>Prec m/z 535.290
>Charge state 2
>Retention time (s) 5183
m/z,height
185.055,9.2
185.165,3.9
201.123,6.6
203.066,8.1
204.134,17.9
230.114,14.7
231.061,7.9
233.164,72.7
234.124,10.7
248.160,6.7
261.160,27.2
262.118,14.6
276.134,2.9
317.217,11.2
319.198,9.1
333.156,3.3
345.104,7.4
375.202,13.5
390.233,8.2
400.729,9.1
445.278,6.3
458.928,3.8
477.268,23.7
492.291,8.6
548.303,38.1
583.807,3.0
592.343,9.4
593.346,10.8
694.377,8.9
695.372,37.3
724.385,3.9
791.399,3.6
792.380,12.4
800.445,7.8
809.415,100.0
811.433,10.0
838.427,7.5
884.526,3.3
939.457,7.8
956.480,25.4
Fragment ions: 248.16 y_2 +TK | 319.20 y_3 +A | 390.23 y_4 +A | 477.27 y_5 +S | 548.30 y_6 +A | 695.37 y_7 +F | 809.42 y_8 +N | 956.48 y_9 +F | 261.16 b_2 +LF | 375.20 b_3 +N | 791.40 y_8-H2O | 939.46 y_9-NH3 | 233.16 a_2 | 230.11 internal ASA | 234.12 internal FN-CO | 262.12 internal FN | 333.16 internal NFA
Matches:
- LFNFASAATK (99%)
Molecular formula: C50H76N12O14
Share of listed intensity explained: 70%
Cleavages seen: 8 of 9
Organism: Homo sapiens
Order not shown by the fragments: T9-K10

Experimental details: In terms of species, the sample is from Homo sapiens. Sample details: material: cell lysate tryptic digest; method: 1D RP UHPLC-MS/MS, 180 min gradient. The data were collected using HCD fragmentation.